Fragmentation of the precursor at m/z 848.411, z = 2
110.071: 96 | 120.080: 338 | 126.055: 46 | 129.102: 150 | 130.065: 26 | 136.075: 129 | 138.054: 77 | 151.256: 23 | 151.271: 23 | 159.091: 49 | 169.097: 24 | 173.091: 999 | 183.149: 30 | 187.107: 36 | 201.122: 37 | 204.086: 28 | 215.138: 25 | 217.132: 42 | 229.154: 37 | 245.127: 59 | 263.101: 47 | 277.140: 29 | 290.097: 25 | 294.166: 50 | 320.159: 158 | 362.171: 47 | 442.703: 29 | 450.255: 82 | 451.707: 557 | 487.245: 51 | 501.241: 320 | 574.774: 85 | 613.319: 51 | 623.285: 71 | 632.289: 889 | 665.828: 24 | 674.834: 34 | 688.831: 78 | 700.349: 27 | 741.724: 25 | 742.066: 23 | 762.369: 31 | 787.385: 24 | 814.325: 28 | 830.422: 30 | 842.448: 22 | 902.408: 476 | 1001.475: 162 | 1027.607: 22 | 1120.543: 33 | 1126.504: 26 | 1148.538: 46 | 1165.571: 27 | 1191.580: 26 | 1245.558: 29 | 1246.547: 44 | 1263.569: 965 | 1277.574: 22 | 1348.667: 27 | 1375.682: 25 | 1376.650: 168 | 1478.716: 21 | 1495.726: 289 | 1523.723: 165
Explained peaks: y2 at 173.091; y3 at 320.159; y11 at 1246.547; b2 at 294.166; b4 at 450.255; b5 at 613.319; b6 at 700.349; b7 at 787.385; b8 at 902.408; b8(2+) at 451.707; b9 at 1001.475; b9(2+) at 501.241; b10 at 1148.538; b10(2+) at 574.774; b11 at 1263.569; b11(2+) at 632.289; b12 at 1376.650; b12(2+) at 688.831; b13 at 1523.723; b13(2+) at 762.369; b2-NH3 at 277.140; b8-H2O(2+) at 442.703; b11-H2O at 1245.558; b11-H2O(2+) at 623.285; a10 at 1120.543; a12 at 1348.667; a13 at 1495.726; internal FP-CO at 217.132; internal FP at 245.127; internal FD at 263.101; internal SSD at 290.097; internal DVF at 362.171; Imm-H at 110.071; Imm-F at 120.080; Imm-Y at 136.075
Candidate sequences: {"HRGVYSSDVFDIFPG": 0.99}
Modifications: none
Calculated monoisotopic mass: 1694.8053 Da
Bonds covered: 11 of 14
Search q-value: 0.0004
Source protein: Ceruloplasmin (CP, P00450)
Protein's organism: Homo sapiens
Neutral mass: 1694.807 Da

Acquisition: Species of origin: Homo sapiens. Conditions of this sample: material: tumor tissue; clinical group: clear cell renal cell carcinoma; extract: HLA class II peptides (Tü39 and L243 immunoprecipitation). The spectra come from peptides that were not subjected to protease digestion. Acquisition details: instrument LTQ Orbitrap, fragmentation HCD.